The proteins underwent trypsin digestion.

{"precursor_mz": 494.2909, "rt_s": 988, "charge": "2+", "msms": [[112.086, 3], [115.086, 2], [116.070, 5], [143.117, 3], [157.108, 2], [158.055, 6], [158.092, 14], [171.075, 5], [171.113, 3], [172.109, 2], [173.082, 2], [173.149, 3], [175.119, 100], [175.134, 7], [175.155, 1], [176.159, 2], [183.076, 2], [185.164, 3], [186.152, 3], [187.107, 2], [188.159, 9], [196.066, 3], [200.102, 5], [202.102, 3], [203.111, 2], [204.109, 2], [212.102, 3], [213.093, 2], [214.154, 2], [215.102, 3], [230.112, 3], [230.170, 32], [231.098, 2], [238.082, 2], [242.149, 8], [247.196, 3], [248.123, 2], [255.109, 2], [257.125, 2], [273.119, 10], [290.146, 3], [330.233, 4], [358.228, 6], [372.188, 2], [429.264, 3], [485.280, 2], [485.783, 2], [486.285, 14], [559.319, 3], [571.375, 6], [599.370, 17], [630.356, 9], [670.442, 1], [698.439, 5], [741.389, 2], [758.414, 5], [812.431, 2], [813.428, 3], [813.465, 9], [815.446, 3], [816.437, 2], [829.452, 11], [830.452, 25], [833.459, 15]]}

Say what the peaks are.
112.086 -> immonium R-NH3, 143.117 -> int. GL-CO, 157.108 -> y1-H2O, 158.092 -> y1-NH3, 171.113 -> int. GL, 175.119 -> y1, 187.107 -> int. VD-CO, 215.102 -> int. VD, 230.170 -> intact tag, 242.149 -> int. AGL, 273.119 -> y2-NH3, 290.146 -> y2, 330.233 -> a1, 358.228 -> b1, 372.188 -> y3-NH3, 429.264 -> b2, 485.783 -> precursor-NH3++, 486.285 -> b3, 559.319 -> y5, 571.375 -> a4, 599.370 -> b4, 630.356 -> y6, 670.442 -> a5, 698.439 -> b5, 813.465 -> b6

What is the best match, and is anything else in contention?
[TMT6plex]-QAGLVDR (99%)